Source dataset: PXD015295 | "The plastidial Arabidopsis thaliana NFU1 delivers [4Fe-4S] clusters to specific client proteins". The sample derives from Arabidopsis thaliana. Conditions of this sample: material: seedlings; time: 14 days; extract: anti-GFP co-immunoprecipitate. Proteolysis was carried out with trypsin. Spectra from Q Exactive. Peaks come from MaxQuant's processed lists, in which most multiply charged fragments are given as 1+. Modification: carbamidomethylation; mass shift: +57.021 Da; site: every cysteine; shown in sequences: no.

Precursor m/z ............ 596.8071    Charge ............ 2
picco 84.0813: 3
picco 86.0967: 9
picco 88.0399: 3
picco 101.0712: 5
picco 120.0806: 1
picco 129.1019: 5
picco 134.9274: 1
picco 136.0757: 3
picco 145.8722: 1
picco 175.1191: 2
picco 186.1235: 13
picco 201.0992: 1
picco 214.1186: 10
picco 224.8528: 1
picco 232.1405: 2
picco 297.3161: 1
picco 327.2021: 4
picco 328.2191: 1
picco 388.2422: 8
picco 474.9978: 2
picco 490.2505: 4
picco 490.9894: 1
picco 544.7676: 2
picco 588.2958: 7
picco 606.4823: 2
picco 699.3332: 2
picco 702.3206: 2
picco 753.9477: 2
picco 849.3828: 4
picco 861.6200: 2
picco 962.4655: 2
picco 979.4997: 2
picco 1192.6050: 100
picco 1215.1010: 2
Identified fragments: {"86.0967": "imm. L/I", "88.0399": "imm. D", "120.0806": "imm. F", "175.1191": "y1", "186.1235": "a2", "214.1186": "b2", "232.1405": "y2", "327.2021": "b3", "388.2422": "y3", "490.2505": "y8^2", "588.2958": "parent-NH3^2", "702.3206": "y6-NH3", "849.3828": "y7-NH3", "962.4655": "y8-NH3", "979.4997": "y8", "1192.6050": "parent"}
Assignment: NVIFSEDRGR
Conf.: confident
Also possible: none in contention
Mods: none; Molecular formula: C50H81N17O17; Calculated mass: 1191.5996 Da; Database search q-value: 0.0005; Measured neutral mass: 1191.600 Da; Residues the ladder does not order: N1-V2, F4-D7